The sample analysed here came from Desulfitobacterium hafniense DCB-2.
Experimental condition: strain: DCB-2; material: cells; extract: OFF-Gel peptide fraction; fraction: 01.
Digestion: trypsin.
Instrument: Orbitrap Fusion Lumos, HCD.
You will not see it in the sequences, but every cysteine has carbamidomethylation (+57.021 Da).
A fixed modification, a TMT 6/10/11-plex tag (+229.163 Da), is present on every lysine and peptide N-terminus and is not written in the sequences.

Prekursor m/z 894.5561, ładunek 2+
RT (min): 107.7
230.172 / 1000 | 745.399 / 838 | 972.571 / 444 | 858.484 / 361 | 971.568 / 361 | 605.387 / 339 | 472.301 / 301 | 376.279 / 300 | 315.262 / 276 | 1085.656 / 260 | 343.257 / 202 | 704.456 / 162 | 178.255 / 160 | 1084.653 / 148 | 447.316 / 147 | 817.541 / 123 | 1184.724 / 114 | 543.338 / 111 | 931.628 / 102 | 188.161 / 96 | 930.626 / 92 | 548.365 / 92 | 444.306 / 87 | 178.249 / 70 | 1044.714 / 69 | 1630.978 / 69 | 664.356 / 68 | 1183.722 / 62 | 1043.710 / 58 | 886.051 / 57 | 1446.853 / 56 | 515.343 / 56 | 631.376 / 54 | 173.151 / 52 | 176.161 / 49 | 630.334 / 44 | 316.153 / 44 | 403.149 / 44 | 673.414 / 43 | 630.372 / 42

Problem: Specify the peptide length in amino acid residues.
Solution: The peptide has 13 residues.

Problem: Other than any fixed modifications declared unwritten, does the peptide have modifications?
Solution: None to report.

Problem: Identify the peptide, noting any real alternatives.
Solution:
1) IEASDILLVGTAK (99%)

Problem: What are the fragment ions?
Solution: whole tag (230.172) | a1 (315.262) | internal SDI (316.153) | b1 (343.257) | y1 (376.279) | internal EASD (403.149) | a2 (444.306) | y2 (447.316) | b2 (472.301) | a3 (515.343) | b3 (543.338) | y3 (548.365) | y4 (605.387) | b4 (630.372) | y5 (704.456) | b5 (745.399) | y6 (817.541) | b6 (858.484) | y7 (930.626) | y7 isotope (931.628) | b7 (971.568) | y8 (1043.710) | y8 isotope (1044.714) | b8 (1084.653) | b9 (1183.722)

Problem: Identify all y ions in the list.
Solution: y1, y2, y3, y4, y5, y6, y7 and y8.

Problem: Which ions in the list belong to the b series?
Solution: b1, b2, b3, b4, b5, b6, b7, b8 and b9.